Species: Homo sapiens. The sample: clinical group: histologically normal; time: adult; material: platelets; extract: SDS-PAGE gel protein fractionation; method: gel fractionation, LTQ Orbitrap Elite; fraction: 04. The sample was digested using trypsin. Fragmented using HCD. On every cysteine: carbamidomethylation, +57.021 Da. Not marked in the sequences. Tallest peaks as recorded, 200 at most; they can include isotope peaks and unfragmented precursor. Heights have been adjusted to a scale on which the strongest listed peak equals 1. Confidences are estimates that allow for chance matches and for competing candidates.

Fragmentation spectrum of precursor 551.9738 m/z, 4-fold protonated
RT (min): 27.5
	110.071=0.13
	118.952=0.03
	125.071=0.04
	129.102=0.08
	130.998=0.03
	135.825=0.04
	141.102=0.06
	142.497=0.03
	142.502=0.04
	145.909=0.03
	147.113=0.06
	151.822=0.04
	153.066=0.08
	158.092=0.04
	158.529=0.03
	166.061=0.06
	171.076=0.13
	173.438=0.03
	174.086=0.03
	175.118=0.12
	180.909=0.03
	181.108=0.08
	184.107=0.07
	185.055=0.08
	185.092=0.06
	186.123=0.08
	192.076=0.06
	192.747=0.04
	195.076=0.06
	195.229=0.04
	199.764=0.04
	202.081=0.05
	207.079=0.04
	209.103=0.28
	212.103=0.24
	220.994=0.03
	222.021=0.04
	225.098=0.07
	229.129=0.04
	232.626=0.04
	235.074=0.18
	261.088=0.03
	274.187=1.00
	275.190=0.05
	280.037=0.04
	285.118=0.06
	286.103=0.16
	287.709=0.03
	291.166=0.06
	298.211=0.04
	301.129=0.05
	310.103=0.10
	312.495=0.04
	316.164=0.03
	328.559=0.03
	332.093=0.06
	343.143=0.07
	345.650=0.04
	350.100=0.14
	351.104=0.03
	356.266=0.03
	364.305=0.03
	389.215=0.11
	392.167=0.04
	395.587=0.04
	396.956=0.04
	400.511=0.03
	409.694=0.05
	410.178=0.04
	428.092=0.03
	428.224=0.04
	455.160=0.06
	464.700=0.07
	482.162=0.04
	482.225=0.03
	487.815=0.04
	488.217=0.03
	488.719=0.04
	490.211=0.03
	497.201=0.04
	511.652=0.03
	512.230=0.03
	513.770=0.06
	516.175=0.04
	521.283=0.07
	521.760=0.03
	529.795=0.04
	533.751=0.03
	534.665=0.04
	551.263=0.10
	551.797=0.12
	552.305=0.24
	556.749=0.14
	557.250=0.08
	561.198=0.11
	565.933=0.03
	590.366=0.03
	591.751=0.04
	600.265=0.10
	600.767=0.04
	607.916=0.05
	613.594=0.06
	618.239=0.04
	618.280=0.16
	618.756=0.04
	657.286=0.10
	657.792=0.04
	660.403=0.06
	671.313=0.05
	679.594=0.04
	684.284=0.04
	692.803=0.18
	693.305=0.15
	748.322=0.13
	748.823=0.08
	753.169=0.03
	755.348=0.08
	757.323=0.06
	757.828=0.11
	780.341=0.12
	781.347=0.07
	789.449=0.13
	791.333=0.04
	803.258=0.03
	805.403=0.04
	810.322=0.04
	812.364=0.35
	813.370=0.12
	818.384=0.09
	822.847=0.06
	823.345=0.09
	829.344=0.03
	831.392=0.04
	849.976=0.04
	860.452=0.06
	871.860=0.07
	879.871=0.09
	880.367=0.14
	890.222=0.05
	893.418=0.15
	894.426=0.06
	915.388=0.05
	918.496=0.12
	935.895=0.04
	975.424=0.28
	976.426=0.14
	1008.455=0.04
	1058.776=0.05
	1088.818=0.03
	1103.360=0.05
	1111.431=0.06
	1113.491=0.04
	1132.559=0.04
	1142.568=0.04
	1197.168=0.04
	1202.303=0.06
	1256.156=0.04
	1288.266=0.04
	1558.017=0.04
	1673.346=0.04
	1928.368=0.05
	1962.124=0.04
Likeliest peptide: M[Oxidation]SDPNMEANSHYGHNDDVR
Probability: 99%
Could also be: none
Mods: oxidation on M1
Precursor error: +0.6 ppm
Residues the ladder does not order: M1-S2, N15-D16
Fragment assignments: y1 +R at 175.118 | y2 +V at 274.187 | y3 +D at 389.215 | y5 +ND at 618.280 | y6 +H at 755.348 | y7 +G at 812.364 | y8 +Y at 975.424 | y8 2+ at 488.217 | y9 2+ +H at 556.749 | y10 2+ +S at 600.265 | y10 3+ at 400.511 | y11 2+ +N at 657.286 | y12 2+ +A at 692.803 | y13 2+ +E at 757.323 | y14 2+ +M at 822.847 | y15 2+ +N at 879.871 | y16 4+ +P at 464.700 | b2 +M[Oxidation]S at 235.074 | b3 +D at 350.100 | b5 +PN at 561.198 | y1-NH3 at 158.092 | y5-NH3 2+ at 301.129 | y10-NH3 2+ at 591.751 | y12-NH3 2+ at 684.284 | y13-H2O 2+ at 748.322 | b2-CH4SO at 171.076 | b3-CH4SO at 286.103 | b3-H2O at 332.093 | b5-CH4SO at 497.201 | b7-H2O at 803.258 | a2 at 207.079 | internal NS-CO at 174.086 | internal PN-CO at 184.107 | internal NS at 202.081 | internal PN at 212.103 | internal SH at 225.098 | internal ME at 261.088 | internal PNM at 343.143 | internal ANSH at 410.178 | internal HNDD at 482.162 | imm(H) at 110.071 | y2 13C at 275.190 | b3 13C at 351.104 | y8 2+ 13C at 488.719 | y9 2+ 13C at 557.250 | y10 2+ 13C at 600.767 | y11 2+ 13C at 657.792 | y12 2+ 13C at 693.305 | y13-H2O 2+ 13C at 748.823 | y7 13C at 813.370 | y14 2+ 13C at 823.345 | y15 2+ 13C at 880.367 | y8 13C at 976.426